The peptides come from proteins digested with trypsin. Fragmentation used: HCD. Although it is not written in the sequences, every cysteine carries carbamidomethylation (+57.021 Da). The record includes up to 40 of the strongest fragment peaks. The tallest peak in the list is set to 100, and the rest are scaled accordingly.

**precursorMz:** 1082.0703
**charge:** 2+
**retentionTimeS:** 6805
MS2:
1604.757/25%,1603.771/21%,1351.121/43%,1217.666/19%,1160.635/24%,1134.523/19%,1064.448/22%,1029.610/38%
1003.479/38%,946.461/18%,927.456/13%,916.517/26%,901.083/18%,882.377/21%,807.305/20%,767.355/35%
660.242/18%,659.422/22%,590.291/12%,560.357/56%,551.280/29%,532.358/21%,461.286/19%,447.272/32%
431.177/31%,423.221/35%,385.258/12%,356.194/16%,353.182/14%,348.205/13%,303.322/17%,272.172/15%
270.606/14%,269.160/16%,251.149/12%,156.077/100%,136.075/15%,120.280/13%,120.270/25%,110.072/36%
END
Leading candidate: VPIHIVQELMGPATSYASIH
Probability correct: 99%
Alternative assignments: none
PTMs: none
Calculated mass: 2162.1194 Da
Intensity explained: 59%
Cleavages seen: 12 of 19
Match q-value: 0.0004
Observed mass: 2162.126 Da
Stretches of unproven order: V1-I3, Q7-E8, P12-S15, Y16-A17
Identified fragments: 110.07 [H immonium]; 136.08 [Y immonium]; 156.08 [y1]; 251.15 [y2-H2O]; 269.16 [y2]; 348.21 [int(PIH)]; 356.19 [y3]; 447.27 [b4]; 461.29 [int(PIHI)]; 532.36 [a5]; 560.36 [b5]; 590.29 [y5]; 659.42 [b6]; 916.52 [b8]; 927.46 [y17²⁺]; 946.46 [y9]; 1003.48 [y10]; 1029.61 [b9]; 1134.52 [y11]; 1160.64 [b10]; 1217.67 [b11]; 1603.77 [y15]